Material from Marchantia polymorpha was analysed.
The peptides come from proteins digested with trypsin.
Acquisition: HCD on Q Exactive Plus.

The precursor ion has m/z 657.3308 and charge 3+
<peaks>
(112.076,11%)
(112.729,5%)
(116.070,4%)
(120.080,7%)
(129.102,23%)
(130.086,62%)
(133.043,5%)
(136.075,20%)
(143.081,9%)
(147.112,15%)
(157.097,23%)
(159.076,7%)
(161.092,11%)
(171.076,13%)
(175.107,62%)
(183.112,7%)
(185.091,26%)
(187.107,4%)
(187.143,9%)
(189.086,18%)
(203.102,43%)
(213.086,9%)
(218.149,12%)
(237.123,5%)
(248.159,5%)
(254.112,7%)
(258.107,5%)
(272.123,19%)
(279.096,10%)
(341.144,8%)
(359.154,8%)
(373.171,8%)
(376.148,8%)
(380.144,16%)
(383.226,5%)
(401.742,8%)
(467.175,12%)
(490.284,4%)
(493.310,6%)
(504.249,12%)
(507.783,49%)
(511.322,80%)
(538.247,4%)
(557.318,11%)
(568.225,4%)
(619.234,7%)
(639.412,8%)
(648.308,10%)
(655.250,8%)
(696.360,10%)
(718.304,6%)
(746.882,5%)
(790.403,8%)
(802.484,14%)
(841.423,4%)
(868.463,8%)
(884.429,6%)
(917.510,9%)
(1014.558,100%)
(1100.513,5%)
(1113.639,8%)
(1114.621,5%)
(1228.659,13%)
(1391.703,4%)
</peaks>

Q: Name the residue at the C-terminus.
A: K, lysine.

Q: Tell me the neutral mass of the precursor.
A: 1968.971 Da = 3 × (m/z − 1.00728).

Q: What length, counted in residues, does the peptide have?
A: Number of residues: 18.

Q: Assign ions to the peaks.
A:
* 147.112 = y1
* 218.149 = y2
* 511.322 = y5
* 639.412 = y6
* 802.484 = y7
* 401.742 = y7²⁺
* 917.510 = y8
* 1014.558 = y9
* 507.783 = y9²⁺
* 1113.639 = y10
* 557.318 = y10²⁺
* 1228.659 = y11
* 1391.703 = y12
* 696.360 = y12²⁺
* 746.882 = y13²⁺
* 790.403 = y14²⁺
* 884.429 = y16²⁺
* 203.102 = b2
* 129.102 = y1-H2O
* 130.086 = y1-NH3
* 185.091 = b2-H2O
* 272.123 = b3-H2O
* 373.171 = b4-H2O
* 175.107 = a2
* 161.092 = internal-TS-CO
* 171.076 = internal-TS-H2O
* 189.086 = internal-TS
* 213.086 = internal-PD
* 279.096 = internal-YD
* 376.148 = internal-PDY
* 380.144 = internal-TYD
* 467.175 = internal-STYD
* 136.075 = imm Y

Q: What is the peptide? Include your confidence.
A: {"TTSTSTYDVPDYKPPVAK": "near certain"}

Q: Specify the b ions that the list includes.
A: b2.

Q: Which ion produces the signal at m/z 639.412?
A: For m/z 639.412, the assignment is y6: the last 6 residues (KPPVAK), charge 1+.

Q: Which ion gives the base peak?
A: That peak, m/z 1014.558, is y9: the last 9 residues (PDYKPPVAK), charge 1+.

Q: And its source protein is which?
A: Galactosyl transferase GMA12/MNN10 family protein (AXG93_4079s1060, A0A176VTF4), residues 4 to 21.